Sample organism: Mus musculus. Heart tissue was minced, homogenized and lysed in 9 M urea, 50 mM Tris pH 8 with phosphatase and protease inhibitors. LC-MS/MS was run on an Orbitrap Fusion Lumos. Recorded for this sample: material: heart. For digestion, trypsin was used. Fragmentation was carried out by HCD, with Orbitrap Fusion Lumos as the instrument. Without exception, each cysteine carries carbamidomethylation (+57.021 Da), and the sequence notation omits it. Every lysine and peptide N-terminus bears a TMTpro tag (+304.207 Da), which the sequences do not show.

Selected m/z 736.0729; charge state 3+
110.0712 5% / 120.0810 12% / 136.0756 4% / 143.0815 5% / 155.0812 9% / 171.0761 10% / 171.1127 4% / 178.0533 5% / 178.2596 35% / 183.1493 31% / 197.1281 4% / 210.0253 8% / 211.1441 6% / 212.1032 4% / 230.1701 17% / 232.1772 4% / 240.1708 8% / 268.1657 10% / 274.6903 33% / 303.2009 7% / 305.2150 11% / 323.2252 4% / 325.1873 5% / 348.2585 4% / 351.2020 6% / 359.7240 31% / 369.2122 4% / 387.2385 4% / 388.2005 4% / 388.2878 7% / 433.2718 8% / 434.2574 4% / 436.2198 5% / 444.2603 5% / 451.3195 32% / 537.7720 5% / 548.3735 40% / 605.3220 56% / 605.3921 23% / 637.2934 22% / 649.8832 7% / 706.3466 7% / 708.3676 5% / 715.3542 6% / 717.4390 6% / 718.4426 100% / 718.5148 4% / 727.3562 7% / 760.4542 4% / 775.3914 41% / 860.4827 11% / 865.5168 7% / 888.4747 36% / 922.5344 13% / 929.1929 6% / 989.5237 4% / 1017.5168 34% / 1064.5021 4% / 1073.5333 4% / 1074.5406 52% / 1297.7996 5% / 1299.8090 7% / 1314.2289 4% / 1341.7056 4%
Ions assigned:
451.3195	y1 +K
548.3735	y2 +P
274.6903	y2(2+)
605.3921	y3 +G
303.2009	y3(2+)
718.4426	y4 +P(ox)
359.7240	y4(2+)
865.5168	y5 +F
922.5344	y6 +G
433.2718	b1 +Q
605.3220	b3 +GD
775.3914	b5 +P(ox)G
888.4747	b6 +I
1017.5168	b7 +E
1074.5406	b8 +G
1341.7056	b11 +PIG
860.4827	a6
989.5237	a7
143.0815	internal-P(ox)G-CO
155.0812	internal-GP
171.0761	internal-P(ox)G
171.1127	internal-GI
183.1493	internal-PI-CO
211.1441	internal-PI
268.1657	internal-GPI
325.1873	internal-GPIG
120.0810	immonium F
305.2150	whole tag
Ranked matches:
1. QGDP(ox)GIEGPIGFP(ox)GPK [75%]
Precursor neutral mass: 2205.197 Da